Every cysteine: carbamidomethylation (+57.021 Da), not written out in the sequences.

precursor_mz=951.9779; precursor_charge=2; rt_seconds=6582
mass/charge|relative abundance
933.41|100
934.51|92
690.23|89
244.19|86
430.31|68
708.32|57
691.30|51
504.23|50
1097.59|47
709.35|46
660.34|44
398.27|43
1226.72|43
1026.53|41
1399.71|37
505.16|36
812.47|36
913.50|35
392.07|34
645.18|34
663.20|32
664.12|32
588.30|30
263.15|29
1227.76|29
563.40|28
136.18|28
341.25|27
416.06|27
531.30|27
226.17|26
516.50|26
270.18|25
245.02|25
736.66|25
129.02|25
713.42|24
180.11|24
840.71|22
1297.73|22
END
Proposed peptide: FDEITAEAITVEWGPPK
Match probability: 0.99
Close rivals: n/a
Precursor mass error: +0.1 ppm | Intensity explained: 36% | Source protein: Titin isoform X1 (ttn.2, A0AC58GHF7) | Measured neutral mass: 1901.941 Da | Order not fixed by the main ion series: F1-D2, I4-T5, E12-W13, P16-K17
Matched peaks:
* 129.02 = y1-H2O
* 226.17 = y2-H2O
* 244.19 = y2
* 263.15 = b2
* 341.25 = y3
* 392.07 = b3
* 398.27 = y4
* 588.30 = b5-H2O
* 713.42 = y6
* 812.47 = y7
* 913.50 = y8
* 1026.53 = y9
* 1097.59 = y10
* 1226.72 = y11
* 1227.76 = y11 isotope
* 1297.73 = y12

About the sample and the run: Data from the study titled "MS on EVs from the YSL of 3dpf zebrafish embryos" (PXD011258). Material from Danio rerio was analysed. Peptides were generated by digestion with trypsin. Mass spectrometer: LTQ Orbitrap. Fragmentation method: HCD. Low-resolution MS/MS; allow 0.5 m/z on fragment masses.